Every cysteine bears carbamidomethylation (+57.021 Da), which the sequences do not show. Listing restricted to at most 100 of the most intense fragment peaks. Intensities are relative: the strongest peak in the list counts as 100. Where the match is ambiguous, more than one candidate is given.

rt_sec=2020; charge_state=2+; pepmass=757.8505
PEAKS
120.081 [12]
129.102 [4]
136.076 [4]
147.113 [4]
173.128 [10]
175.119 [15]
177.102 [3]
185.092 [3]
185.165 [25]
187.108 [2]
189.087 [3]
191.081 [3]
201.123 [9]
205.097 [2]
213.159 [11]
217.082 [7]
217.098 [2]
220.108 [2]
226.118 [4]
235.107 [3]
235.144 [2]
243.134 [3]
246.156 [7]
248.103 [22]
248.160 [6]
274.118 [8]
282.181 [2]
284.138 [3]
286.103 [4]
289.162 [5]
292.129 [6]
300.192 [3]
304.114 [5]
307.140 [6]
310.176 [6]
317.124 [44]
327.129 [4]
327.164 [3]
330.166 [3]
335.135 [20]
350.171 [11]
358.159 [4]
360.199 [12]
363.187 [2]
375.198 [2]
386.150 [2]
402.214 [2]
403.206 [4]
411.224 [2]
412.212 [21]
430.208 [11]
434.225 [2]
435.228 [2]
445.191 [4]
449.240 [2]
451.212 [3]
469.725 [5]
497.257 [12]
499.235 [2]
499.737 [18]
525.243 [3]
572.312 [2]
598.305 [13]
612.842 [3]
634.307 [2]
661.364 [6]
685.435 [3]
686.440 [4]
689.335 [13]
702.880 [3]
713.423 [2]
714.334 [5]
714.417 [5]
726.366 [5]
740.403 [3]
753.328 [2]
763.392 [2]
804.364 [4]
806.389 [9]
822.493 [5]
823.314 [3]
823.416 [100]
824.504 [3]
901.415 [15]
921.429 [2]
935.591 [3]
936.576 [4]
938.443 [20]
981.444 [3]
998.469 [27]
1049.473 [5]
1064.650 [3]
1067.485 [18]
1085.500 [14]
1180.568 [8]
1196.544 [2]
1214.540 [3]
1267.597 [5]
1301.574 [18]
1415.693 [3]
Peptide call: (+43.01)-GFSLEDPQTHANR (confidence 99%)
Molecular formula: C63H95N21O23
Calculated mass: 1513.6910 Da
Error: -3.0 ppm
Cleavages seen: 11 of 12
Protein: Heat shock protein HSP 90-alpha (HSP90AA1, P07900)
Residues: 675-687
Precursor neutral mass: 1513.686 Da
Order not shown by the fragments: G1-F2
Annotated peaks: 120.081 imm F, 173.128 SL-CO internal, 175.119 y1, 201.123 SL internal, 217.098 FS-H2O internal, 220.108 a2, 226.118 PQ internal, 235.107 FS internal, 243.134 LE internal, 248.103 b2, 289.162 y2, 307.140 a3, 317.124 b3-H2O, 327.164 PQT internal, 330.166 SLE internal, 335.135 b3, 358.159 LED internal, 360.199 y3, 403.206 y7-H2O 2+, 412.212 y7 2+, 430.208 b4-H2O, 445.191 SLED internal, 469.725 y8 2+, 497.257 y4, 525.243 y9-H2O 2+, 598.305 y5, 634.307 y11 2+, 726.366 y6, 806.389 y7-NH3, 823.416 y7, 938.443 y8, 1049.473 y9-H2O, 1067.485 y9, 1180.568 y10, 1267.597 y11

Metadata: Sample species: Homo sapiens. For these spectra the fragmentation method was HCD.